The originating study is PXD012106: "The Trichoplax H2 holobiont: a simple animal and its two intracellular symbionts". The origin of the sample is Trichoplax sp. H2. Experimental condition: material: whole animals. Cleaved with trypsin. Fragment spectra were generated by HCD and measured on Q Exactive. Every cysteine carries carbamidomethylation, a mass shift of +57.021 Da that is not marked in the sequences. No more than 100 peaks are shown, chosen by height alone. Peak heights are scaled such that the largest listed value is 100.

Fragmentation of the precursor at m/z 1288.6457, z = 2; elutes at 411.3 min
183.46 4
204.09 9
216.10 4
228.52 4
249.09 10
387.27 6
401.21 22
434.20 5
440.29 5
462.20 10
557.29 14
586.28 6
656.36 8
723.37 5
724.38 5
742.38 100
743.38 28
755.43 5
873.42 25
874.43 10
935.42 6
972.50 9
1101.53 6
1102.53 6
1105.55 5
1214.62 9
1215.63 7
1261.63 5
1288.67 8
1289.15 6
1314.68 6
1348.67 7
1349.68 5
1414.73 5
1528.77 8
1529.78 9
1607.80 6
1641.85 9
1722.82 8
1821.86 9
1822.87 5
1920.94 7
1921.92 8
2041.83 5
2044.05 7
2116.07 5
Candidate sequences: {"M[+15.9949]TNVASSEVLNTVLEVMPPFPER": "confident"}
PTMs: oxidation on M1
Formula: C112H182N28O37S2
Precursor error: +4.1 ppm
Explained intensity: 65%
Bond coverage: 12 of 22
Source protein: AP-2 complex subunit alpha (TRIADDRAFT_19420, B3RL03)
Neutral mass: 2575.277 Da
Peak labels:
TN internal: 216.10
b2: 249.09
y3: 401.21
a4: 434.20
b4: 462.20
y6-H2O: 724.38
y6: 742.38
y6+i: 743.38
y7: 873.42
y7+i: 874.43
b9: 935.42
y8: 972.50
y9: 1101.53
y9+i: 1102.53
y10: 1214.62
y10+i: 1215.63
y12: 1414.73
y13: 1528.77
y13+i: 1529.78
y14: 1641.85
y18: 2044.05